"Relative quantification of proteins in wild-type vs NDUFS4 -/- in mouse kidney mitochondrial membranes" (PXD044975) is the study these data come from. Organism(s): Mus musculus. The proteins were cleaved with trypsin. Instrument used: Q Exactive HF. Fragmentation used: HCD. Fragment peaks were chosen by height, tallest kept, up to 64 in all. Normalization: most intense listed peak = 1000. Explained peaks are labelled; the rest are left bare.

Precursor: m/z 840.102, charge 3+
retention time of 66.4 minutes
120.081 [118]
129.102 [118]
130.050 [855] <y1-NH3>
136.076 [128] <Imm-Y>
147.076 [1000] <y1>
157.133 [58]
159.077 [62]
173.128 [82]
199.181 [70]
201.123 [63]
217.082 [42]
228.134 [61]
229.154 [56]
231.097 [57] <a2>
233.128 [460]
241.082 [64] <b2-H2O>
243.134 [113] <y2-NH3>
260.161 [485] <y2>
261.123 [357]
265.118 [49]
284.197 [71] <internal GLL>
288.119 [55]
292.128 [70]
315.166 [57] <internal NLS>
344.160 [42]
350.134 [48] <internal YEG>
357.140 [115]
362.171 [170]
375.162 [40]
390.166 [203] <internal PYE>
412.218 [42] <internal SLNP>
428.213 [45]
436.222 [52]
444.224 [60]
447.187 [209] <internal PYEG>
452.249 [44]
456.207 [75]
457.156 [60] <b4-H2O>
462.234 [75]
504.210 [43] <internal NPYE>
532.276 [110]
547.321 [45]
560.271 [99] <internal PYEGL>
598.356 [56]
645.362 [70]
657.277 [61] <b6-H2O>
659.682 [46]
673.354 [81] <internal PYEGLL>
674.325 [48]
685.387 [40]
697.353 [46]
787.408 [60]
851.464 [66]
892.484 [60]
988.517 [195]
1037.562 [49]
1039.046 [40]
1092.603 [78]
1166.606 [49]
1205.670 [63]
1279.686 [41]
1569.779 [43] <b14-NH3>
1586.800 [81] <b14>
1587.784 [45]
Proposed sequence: EEDTSLKLENLSLNPYEGLLLQ
Match confidence: 60%
Other candidates: other [40%]
Neutral mass: 2517.284 Da